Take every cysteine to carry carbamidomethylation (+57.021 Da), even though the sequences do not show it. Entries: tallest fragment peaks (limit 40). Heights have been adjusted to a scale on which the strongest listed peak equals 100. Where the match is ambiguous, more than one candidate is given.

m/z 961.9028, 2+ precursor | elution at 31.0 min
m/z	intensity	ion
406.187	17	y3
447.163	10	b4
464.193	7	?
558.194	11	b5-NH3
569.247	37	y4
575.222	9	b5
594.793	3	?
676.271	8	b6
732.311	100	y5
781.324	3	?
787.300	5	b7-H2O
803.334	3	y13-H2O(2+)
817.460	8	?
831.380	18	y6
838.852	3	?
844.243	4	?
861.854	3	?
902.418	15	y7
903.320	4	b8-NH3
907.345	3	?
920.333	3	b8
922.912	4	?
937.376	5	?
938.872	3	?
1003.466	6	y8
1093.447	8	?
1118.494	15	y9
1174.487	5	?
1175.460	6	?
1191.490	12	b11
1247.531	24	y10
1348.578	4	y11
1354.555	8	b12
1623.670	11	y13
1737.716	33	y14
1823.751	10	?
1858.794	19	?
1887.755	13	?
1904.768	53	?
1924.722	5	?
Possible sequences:
  GQNM(+15.99)QTEDTAVYYCAR: 99%
Mods: oxidation on M4
Molecular formula: C78H119N23O30S2
Calculated monoisotopic mass: 1921.7935 Da
Precursor error: -1.3 ppm
Explained intensity: 68%
Bonds covered: 12 of 15
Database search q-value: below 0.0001
Measured neutral mass: 1921.791 Da
Residues the ladder does not order: G1-Q2, C14-R16

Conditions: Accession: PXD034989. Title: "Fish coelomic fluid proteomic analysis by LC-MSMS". Peptides were generated by digestion with trypsin. What were the spectra measured on? timsTOF Pro.